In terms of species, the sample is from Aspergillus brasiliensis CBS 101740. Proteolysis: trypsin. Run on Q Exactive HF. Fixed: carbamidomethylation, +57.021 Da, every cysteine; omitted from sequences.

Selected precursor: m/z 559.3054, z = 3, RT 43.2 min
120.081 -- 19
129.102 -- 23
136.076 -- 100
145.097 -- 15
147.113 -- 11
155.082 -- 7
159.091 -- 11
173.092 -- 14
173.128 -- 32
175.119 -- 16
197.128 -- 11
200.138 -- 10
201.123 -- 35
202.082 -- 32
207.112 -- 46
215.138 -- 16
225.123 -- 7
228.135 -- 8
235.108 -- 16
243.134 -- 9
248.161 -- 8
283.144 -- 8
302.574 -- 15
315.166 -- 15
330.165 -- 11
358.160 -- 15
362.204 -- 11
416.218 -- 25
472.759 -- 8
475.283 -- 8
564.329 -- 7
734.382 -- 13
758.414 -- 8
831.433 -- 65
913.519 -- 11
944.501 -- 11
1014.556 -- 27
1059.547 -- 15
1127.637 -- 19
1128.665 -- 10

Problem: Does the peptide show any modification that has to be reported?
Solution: Negative.

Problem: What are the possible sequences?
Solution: YASNIITTSHLLSQK - 99%

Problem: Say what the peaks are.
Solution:
| m/z | ion |
|---|---|
| 136.08 | immonium Y |
| 207.11 | a2 |
| 1014.56 | y9 |
| 129.10 | y1-H2O |
| 1127.64 | y10 |
| 235.11 | b2 |
| 315.17 | int. SNI |
| 173.09 | y3-NH3 2+ |
| 913.52 | y8 |
| 362.20 | y3 |
| 147.11 | y1 |
| 475.28 | y4 |
| 564.33 | y10 2+ |